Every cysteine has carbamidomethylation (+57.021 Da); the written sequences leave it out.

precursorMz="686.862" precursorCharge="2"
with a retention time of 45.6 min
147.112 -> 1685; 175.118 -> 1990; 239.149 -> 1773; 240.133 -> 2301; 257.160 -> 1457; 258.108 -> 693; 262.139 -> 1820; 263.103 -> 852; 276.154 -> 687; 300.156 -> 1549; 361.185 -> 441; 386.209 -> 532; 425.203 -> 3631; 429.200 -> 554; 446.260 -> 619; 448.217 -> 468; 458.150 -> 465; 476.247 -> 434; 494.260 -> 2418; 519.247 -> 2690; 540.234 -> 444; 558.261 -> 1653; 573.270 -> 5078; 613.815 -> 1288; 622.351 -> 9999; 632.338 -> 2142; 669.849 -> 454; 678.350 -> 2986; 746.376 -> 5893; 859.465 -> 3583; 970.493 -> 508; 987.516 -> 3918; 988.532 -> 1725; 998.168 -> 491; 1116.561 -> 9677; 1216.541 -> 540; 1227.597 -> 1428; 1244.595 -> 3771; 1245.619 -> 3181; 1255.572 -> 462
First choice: KQEQINLASGER (99%)
Explained intensity: 54% | Measured neutral mass: 1371.709 Da
Identified fragments: 175.12 y1; 239.15 b2-H2O; 240.13 b2-NH3; 257.16 b2; 258.11 int. QE; 361.19 y3; 386.21 b3; 448.22 y4; 494.26 y9^2+; 519.25 y5; 613.82 y11-H2O^2+; 632.34 y6; 678.35 precursor-NH3^2+; 746.38 y7; 859.47 y8; 970.49 y9-NH3; 987.52 y9; 1116.56 y10; 1227.60 y11-NH3

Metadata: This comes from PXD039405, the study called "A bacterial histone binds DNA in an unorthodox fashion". Sample conditions: organism: Bdellovibrio bacteriovorus; material: cells; extract: whole cell extract; method: Q Exactive, HCD, 120 min gradient. Cleaved with trypsin. Fragmentation: HCD.